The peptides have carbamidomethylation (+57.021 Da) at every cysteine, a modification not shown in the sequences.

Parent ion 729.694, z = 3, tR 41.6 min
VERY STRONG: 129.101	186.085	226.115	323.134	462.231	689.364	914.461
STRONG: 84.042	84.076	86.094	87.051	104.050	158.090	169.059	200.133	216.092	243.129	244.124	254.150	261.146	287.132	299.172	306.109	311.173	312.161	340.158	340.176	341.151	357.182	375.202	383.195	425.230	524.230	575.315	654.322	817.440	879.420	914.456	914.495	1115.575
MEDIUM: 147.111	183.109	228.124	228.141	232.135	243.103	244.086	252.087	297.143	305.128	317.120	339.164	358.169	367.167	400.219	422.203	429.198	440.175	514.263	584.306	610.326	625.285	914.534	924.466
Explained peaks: 147.111 (y1 +K) | 261.146 (y2 +N) | 375.202 (y3 +N) | 462.231 (y4 +S) | 575.315 (y5 +L) | 689.364 (y6 +N) | 817.440 (y7 +Q) | 914.461 (y8 +P) | 1115.575 (y10 +SN) | 186.085 (b2 +AN) | 299.172 (b3 +L) | 129.101 (y1-H2O) | 244.124 (y2-NH3) | 358.169 (y3-NH3) | 400.219 (y7-H2O++) | 169.059 (b2-NH3) | 524.230 (b5-H2O) | 924.466 (b9-NH3) | 158.090 (a2) | 287.132 (TNA internal) | 339.164 (NLE-H2O internal) | 340.158 (NPQ internal) | 357.182 (NLE internal) | 654.322 (PQNLSN internal) | 84.042 (imm. E-H2O) | 86.094 (imm. L/I) | 104.050 (imm. M)
Candidate sequences:
  ANLENLTNAMSNPQNLSNNK: 50%
  ANIENLTNAMSNPQNLSNNK: 50%

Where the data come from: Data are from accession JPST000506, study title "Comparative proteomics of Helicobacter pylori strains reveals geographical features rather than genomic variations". Conditions of this sample: organism: Helicobacter pylori. The sample was digested using trypsin.